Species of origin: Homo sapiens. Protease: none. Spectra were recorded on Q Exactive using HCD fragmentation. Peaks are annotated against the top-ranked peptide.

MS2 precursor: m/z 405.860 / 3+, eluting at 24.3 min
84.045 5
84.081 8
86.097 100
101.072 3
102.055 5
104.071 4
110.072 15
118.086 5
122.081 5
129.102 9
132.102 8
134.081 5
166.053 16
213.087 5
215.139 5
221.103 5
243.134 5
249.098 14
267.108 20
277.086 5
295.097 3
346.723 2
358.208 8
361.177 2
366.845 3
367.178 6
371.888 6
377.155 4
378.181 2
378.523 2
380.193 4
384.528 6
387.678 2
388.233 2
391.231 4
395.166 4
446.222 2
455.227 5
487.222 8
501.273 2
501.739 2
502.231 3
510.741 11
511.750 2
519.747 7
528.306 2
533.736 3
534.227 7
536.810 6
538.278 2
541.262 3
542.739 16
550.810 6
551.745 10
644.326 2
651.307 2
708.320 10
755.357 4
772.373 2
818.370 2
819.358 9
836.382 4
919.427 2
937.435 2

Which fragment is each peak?
mz,ion
166.053,y1 +M[+15.9949]
295.097,y2 +E
651.307,y5 +DKL
708.320,y6 +G
836.382,y7 +Q
487.222,y8 2+ +H
551.745,y9 2+ +E
243.134,b2 +IE
380.193,b3 +H
277.086,y2-H2O
644.326,y6-CH4SO
818.370,y7-H2O
819.358,y7-NH3
455.227,y8-CH4SO 2+
519.747,y9-CH4SO 2+
542.739,y9-H2O 2+
215.139,a2
384.528,parent-CH4SO 3+
249.098,int. EH-H2O
267.108,int. EH
377.155,int. EHQ-H2O
395.166,int. EHQ
84.045,immonium E-H2O
84.081,immonium K-NH3
86.097,immonium L/I
101.072,immonium Q
102.055,immonium E
110.072,immonium H

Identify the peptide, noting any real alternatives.
IEHQGDKLEM[+15.9949]
Match confidence: confident
Also possible: n/a

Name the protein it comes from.
Outer dense fiber protein 2 (ODF2, Q5BJF6), residues 638 to 647.

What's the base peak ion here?
Peak m/z 86.097 -> immonium L/I: the immonium ion of leucine or isoleucine.

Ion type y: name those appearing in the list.
y1, y2, y5, y6, y7, y8 and y9.

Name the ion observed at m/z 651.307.
m/z 651.307: y5, the last 5 residues (DKLEM), charge 1+.